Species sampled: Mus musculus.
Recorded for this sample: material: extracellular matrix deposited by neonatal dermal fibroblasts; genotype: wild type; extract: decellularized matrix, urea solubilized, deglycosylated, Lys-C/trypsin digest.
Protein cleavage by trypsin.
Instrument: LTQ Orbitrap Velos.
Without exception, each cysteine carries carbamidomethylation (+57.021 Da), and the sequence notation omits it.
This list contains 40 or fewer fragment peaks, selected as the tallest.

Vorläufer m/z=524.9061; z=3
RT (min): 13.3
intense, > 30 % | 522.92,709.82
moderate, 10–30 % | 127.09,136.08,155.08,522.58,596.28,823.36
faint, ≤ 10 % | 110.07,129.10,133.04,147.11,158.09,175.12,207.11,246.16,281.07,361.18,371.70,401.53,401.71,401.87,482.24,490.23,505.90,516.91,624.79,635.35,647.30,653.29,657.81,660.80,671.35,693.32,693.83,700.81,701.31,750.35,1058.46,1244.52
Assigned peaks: 175.12 is y1 +R, 361.18 is y3 +GE, 490.23 is y4 +E, 653.29 is y5 +Y, 823.36 is y7 +P[+15.9949]G, 624.79 is y11(2+), 709.82 is y13(2+) +P[+15.9949]G, 505.90 is y14(3+) +P, 155.08 is b2 +GP, 750.35 is b8, 158.09 is y1-NH3, 700.81 is y13-H2O(2+), 701.31 is y13-NH3(2+), 127.09 is a2, 596.28 is internal P[+15.9949]GPRGD, 136.08 is imm Y
Candidates:
#1 GPP[+15.9949]GPRGDP[+15.9949]GYEGER (confidence 70%)
#2 none of these (confidence 30%)